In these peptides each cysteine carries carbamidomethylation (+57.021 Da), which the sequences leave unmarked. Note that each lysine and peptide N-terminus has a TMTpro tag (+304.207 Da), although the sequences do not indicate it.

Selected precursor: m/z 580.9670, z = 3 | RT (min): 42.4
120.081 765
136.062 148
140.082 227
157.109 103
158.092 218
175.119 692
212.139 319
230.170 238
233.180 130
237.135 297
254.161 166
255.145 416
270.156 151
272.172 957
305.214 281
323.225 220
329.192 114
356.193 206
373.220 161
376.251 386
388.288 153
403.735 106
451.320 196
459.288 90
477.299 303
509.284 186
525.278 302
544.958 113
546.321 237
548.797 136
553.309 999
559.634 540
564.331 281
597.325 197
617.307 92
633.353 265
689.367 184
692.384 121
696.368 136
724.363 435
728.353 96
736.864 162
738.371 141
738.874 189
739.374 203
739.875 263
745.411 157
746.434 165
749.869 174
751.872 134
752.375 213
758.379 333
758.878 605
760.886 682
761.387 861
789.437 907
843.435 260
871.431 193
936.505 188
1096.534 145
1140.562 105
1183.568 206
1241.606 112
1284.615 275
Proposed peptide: ATSCFPRPM[Oxidation]TPR
ID confidence: 0.99
Other possibilities: none
Modifications: oxidation on M9; Precursor mass error: +1.1 ppm; Intensity explained: 44%; Cleavages seen: 9 of 11; Protein: Nuclear mitotic apparatus protein 1 (Numa1, E9Q7G0); Stretches of unproven order: P6-R7, P8-M9
What each peak is: 120.081 is imm. F, 157.109 is y1-H2O, 158.092 is y1-NH3, 175.119 is y1, 254.161 is y2-H2O, 255.145 is y2-NH3, 272.172 is y2, 305.214 is intact tag, 356.193 is y3-NH3, 373.220 is y3, 376.251 is b1, 459.288 is b2-H2O, 477.299 is b2, 546.321 is b3-H2O, 553.309 is y5-CH4SO, 559.634 is p-CH4SO^3, 564.331 is b3, 617.307 is y5, 696.368 is a4, 724.363 is b4, 843.435 is a5, 871.431 is b5

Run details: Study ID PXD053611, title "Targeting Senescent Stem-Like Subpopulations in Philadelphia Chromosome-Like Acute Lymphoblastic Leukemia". This sample is of Mus musculus origin. Conditions of this sample: run type: fraction series; material: leukemia cells from xenograft; health: CRLF2-rearranged Ph-like B-cell acute lymphoblastic leukemia; treatment: ruxolitinib in vivo; extract: TiO2 phosphopeptide enrichment; mixed channels: ruxolitinib 0, 3, 7, 28, 56 days in two xenograft models; fraction: 15. The protein sample was treated with trypsin for digestion. Acquired on Q Exactive HF with HCD.